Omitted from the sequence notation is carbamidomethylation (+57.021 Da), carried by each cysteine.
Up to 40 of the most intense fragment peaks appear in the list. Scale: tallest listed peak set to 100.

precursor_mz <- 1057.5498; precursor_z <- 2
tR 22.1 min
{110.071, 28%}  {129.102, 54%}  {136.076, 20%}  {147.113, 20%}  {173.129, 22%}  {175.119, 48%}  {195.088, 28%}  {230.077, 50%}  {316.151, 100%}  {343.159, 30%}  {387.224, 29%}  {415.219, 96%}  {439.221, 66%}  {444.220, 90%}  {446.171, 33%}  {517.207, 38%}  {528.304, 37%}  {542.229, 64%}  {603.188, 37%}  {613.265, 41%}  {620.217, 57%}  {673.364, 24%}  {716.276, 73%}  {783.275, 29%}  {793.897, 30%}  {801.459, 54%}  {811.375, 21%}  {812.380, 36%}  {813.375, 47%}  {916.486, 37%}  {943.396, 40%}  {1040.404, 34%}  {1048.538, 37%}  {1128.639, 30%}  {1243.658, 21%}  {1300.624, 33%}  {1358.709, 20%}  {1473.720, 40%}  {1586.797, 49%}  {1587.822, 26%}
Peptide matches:
* SIDVILDDDLVDKTKPGDR | confident, 99%
Theoretical neutral mass: 2113.0903 Da
Mass error: -2.5 ppm
Backbone bonds with an ion: 11 of 18
Source protein: DNA replication licensing factor MCM3 (MCM3, P24279)
Residues: 273-291
Organism: Saccharomyces cerevisiae
Neutral mass: 2113.085 Da
Annotation:
173.129 a2
175.119 y1
316.151 b3
387.224 a4
415.219 b4
444.220 y4
528.304 b5
673.364 y6
801.459 y7
916.486 y8
1128.639 y10
1243.658 y11
1473.720 y13
1586.797 y14

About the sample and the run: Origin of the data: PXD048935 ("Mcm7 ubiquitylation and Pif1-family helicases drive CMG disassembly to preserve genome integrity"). Source species: Saccharomyces cerevisiae. Conditions of this sample: strain: W303 background; material: cell extract immunoprecipitate; time: mid S-phase; extract: IgG immunoprecipitation, gel lane cut into 40 slices. Protease: trypsin. Which instrument? Orbitrap Exploris 480.